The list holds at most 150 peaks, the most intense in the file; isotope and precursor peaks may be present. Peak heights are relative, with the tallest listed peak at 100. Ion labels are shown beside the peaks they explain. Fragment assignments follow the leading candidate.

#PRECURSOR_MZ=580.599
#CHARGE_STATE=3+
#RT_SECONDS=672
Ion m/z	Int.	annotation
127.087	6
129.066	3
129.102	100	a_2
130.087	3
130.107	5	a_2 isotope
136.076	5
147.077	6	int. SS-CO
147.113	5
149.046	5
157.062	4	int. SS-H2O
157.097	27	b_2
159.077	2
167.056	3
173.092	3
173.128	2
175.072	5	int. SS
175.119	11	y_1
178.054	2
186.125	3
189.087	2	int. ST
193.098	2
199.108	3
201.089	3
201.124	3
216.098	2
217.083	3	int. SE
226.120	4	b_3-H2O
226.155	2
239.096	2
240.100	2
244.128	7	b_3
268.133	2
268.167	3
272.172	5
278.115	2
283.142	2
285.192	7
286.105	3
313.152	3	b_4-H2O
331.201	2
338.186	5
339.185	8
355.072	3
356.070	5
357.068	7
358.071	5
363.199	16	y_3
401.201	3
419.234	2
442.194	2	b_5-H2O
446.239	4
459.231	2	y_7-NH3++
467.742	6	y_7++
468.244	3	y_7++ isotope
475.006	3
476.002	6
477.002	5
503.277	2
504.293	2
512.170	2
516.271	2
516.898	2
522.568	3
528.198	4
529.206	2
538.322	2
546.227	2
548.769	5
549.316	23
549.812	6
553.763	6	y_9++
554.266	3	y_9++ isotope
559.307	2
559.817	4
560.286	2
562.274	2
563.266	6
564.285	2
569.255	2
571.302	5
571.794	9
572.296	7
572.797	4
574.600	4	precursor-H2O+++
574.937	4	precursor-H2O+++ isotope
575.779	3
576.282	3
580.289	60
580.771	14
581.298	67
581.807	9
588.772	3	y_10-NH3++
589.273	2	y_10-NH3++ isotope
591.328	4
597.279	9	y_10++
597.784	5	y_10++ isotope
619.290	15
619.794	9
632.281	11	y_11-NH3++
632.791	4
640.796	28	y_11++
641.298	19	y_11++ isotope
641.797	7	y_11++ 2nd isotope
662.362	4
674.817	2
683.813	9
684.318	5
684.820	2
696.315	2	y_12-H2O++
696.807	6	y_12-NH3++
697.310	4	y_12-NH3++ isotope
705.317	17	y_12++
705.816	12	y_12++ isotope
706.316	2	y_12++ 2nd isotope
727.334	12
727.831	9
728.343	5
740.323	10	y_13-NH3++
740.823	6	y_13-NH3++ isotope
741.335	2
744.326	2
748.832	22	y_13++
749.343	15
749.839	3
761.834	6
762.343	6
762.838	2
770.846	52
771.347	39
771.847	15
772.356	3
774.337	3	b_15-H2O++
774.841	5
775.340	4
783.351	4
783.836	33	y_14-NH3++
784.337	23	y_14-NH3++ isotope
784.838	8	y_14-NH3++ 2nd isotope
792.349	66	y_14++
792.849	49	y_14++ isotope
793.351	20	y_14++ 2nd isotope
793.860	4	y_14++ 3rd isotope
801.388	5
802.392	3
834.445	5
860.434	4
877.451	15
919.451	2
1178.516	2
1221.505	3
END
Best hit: GVSSESSGDREK(carb)DSTR, probability 80%

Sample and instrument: Source species: Homo sapiens. RNA pull-down with streptavidin magnetic beads; eluted proteins were run on SDS-PAGE and Coomassie stained, then in-gel digested with trypsin and desalted on C18; analysed by nanoLC-MS/MS (60 min gradient, C18) on a Q Exactive HF-X with DDA in positive mode. Sample details: treatment: bait: biotinylated LINC00955 RNA probe. The peptides come from proteins digested with trypsin. MS/MS fragmentation: HCD.